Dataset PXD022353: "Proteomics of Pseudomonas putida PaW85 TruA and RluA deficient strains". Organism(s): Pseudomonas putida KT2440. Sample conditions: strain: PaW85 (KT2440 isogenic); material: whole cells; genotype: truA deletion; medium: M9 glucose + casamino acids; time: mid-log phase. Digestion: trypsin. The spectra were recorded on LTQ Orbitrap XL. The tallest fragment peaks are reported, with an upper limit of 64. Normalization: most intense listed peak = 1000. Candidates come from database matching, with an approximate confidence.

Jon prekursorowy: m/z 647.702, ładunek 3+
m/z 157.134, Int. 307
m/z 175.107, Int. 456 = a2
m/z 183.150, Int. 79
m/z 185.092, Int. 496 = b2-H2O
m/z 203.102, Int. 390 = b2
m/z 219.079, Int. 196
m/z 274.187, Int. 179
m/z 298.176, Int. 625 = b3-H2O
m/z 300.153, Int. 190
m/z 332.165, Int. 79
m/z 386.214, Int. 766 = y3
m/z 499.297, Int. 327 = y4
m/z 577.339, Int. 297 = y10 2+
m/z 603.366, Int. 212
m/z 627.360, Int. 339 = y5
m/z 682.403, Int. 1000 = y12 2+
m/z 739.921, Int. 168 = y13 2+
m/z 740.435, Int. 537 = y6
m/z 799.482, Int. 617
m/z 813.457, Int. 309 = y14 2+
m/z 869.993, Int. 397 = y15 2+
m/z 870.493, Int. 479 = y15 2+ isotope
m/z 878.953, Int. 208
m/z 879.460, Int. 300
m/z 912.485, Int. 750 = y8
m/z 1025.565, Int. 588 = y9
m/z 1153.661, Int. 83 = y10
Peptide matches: {"TTLFDPIKLGDLQLPNR": "90%"}
Modifications: none
Calculated mass: 1940.0731 Da
Bonds covered: 11 of 16
Protein: Xenobiotic reductase B (xenB, Q88PD0)
Position in protein: 2-18
Organism: Pseudomonas putida
Measured neutral mass: 1940.084 Da